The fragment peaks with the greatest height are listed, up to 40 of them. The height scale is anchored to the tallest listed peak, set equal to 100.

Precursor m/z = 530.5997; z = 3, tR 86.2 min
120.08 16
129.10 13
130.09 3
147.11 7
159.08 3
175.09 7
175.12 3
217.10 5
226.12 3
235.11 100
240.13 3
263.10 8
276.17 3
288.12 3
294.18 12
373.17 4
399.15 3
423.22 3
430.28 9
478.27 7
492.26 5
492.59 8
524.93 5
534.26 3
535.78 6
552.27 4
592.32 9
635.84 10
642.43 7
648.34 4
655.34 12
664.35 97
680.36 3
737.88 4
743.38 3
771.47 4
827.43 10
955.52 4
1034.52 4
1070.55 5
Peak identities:
ion	m/z
imm F	120.08
y1-H2O	129.10
y1-NH3	130.09
y1	147.11
a2	235.11
b2	263.10
y2-H2O	276.17
y2	294.18
GSLD internal	373.17
y3	423.22
y7 2+	478.27
y12 3+	492.26
y12 3+ 13C	492.59
y4-H2O	534.26
y8 2+	535.78
y4	552.27
y9 2+	592.32
y10 2+	635.84
y11-H2O 2+	655.34
y11 2+	664.35
y5	680.36
y12 2+	737.88
y6	827.43
y7	955.52
y8	1070.55
First choice: DFGSLDKFKEEFK - secure, 99%
Elemental formula: C74H108N16O23
Monoisotopic mass: 1588.7773 Da
Mass error: -0.0 ppm
Matched intensity: 84%
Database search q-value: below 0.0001
Order taken from the database: none

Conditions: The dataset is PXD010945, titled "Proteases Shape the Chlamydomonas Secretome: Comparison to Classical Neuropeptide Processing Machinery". This sample is of Chlamydomonas reinhardtii origin. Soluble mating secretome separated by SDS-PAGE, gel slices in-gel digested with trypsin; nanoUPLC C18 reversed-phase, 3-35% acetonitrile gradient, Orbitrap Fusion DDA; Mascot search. Sample conditions: material: soluble secretome of mating gametes; extract: SDS-PAGE gel slice, tryptic digest. The protein sample was treated with trypsin for digestion. The instrument was Orbitrap Fusion.